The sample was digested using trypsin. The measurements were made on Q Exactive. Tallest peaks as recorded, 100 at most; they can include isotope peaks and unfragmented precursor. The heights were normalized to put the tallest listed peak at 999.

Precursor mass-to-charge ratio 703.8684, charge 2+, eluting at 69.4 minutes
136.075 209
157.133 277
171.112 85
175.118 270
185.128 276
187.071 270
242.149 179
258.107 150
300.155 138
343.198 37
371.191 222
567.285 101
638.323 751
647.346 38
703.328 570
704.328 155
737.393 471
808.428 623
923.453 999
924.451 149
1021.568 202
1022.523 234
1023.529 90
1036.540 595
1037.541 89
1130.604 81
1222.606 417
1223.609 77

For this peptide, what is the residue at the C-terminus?
Arginine [R].

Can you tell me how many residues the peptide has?
A total of 14 residues.

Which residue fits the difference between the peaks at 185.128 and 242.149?
The observed gap, 57.021, agrees with the residue mass of glycine (G), 57.021.

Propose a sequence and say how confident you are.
{"LAGELDAVASSFAR": "99%"}

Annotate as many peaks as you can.
157.133	a2
171.112	internal AV
175.118	y1
185.128	b2
187.071	internal GE
242.149	b3
258.107	internal AGE
300.155	internal GEL
343.198	a4
371.191	b4
567.285	y5
638.323	y6
737.393	y7
808.428	y8
923.453	y9
924.451	y9 isotope
1036.540	y10
1037.541	y10 isotope
1222.606	y12
1223.609	y12 isotope